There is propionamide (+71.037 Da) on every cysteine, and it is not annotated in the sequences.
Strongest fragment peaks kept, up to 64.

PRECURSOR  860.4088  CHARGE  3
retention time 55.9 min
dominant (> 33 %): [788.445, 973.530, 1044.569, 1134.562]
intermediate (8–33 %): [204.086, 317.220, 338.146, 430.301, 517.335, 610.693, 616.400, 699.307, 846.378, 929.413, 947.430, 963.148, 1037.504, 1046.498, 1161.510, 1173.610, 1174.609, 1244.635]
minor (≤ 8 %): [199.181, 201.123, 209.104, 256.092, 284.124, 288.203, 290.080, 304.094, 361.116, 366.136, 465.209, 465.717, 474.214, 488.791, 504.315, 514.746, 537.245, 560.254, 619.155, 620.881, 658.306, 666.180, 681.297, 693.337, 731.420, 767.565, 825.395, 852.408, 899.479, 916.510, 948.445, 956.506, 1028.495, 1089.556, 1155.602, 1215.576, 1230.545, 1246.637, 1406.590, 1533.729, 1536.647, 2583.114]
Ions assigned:
y3: 317.220
y4: 430.301
y5: 517.335
y6: 616.400
y7: 731.420
y8: 788.445
y9: 916.510
y10: 973.530
y11: 1044.569
y12: 1173.610
y13: 1244.635
y15: 1533.729
b2: 209.104
b3: 338.146
b6: 699.307
b7: 846.378
b8: 947.430
b8²⁺: 474.214
b9: 1046.498
b10: 1161.510
b12: 1406.590
y9-NH3: 899.479
y10-NH3: 956.506
y12-H2O: 1155.602
b6-H2O: 681.297
b8-H2O: 929.413
b8-H2O²⁺: 465.209
b9-H2O: 1028.495
b9-H2O²⁺: 514.746
TV internal: 201.123
DC internal: 290.080
DCA internal: 361.116
y12 iso1: 1174.609
Match: AHEPTYFTVDCAEAGQGDVSIGIK
Estimated confidence: confident, 99%
Modified residues: only the fixed ones
Formula: C112H171N29O39S
Theoretical neutral mass: 2578.2010 Da
Share of listed intensity explained: 63%
Bonds covered: 18 of 23
Source protein: Filamin-A (FLNA, P21333)
Location: 786-809
Species: Homo sapiens
Measured neutral mass: 2578.205 Da
Residues whose order the peaks leave open: A1-H2, P4-Y6, G22-K24

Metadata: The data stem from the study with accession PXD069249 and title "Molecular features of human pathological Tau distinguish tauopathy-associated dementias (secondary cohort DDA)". Derived from Homo sapiens. Pathological Tau was isolated from post-mortem brain tissue of people with different tauopathies to find disease-specific molecular features. This subset compares progressive supranuclear palsy, corticobasal degeneration and Pick's disease in one brain region (Brodmann area 39). Sample details: material: brain tissue, Brodmann area 39; extract: sarkosyl-insoluble fraction; clinical group: progressive supranuclear palsy. Digestion was done with trypsin. Data were collected with HCD fragmentation on Q Exactive HF.